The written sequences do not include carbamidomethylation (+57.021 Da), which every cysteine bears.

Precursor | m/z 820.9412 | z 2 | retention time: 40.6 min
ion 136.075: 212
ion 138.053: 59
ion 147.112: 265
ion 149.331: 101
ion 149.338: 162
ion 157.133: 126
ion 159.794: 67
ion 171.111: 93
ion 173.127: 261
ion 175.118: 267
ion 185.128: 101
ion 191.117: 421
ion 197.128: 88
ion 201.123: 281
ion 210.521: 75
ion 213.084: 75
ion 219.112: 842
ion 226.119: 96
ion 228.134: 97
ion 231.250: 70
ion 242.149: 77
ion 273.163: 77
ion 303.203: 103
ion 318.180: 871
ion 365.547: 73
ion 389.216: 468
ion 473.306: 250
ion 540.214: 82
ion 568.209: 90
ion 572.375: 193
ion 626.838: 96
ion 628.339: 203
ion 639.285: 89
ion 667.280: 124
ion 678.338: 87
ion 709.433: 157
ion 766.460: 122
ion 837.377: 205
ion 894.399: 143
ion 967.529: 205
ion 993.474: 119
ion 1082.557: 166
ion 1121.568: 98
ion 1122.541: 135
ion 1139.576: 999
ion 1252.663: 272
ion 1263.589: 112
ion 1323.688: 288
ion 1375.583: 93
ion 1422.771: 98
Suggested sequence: AFVAIGDSNGHVGLGVK [99%]
Elemental formula: C73H117N21O22; Theoretical neutral mass: 1639.8682 Da; Mass error: -0.2 ppm; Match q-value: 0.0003
Peak identities:
ion 136.075: 212 unassigned
ion 138.053: 59 unassigned
ion 147.112: 265 y1
ion 149.331: 101 unassigned
ion 149.338: 162 unassigned
ion 157.133: 126 internal AI-CO
ion 159.794: 67 unassigned
ion 171.111: 93 internal VA
ion 173.127: 261 unassigned
ion 175.118: 267 unassigned
ion 185.128: 101 internal AI
ion 191.117: 421 a2
ion 197.128: 88 unassigned
ion 201.123: 281 unassigned
ion 210.521: 75 unassigned
ion 213.084: 75 unassigned
ion 219.112: 842 b2
ion 226.119: 96 unassigned
ion 228.134: 97 internal GLG
ion 231.250: 70 unassigned
ion 242.149: 77 internal AIG
ion 273.163: 77 unassigned
ion 303.203: 103 y3
ion 318.180: 871 b3
ion 365.547: 73 unassigned
ion 389.216: 468 b4
ion 473.306: 250 y5
ion 540.214: 82 unassigned
ion 568.209: 90 unassigned
ion 572.375: 193 y6
ion 626.838: 96 y13++
ion 628.339: 203 unassigned
ion 639.285: 89 unassigned
ion 667.280: 124 unassigned
ion 678.338: 87 unassigned
ion 709.433: 157 y7
ion 766.460: 122 y8
ion 837.377: 205 unassigned
ion 894.399: 143 unassigned
ion 967.529: 205 y10
ion 993.474: 119 unassigned
ion 1082.557: 166 y11
ion 1121.568: 98 y12-H2O
ion 1122.541: 135 y12-NH3
ion 1139.576: 999 y12
ion 1252.663: 272 y13
ion 1263.589: 112 unassigned
ion 1323.688: 288 y14
ion 1375.583: 93 unassigned
ion 1422.771: 98 y15

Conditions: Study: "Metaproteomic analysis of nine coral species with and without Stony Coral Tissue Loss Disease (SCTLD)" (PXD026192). Recorded for this sample: organism: Dichocoenia stokesii; material: coral nubbin (tissue with skeleton). Proteolytic enzyme: trypsin. The mass spectrometer was Orbitrap Fusion Lumos.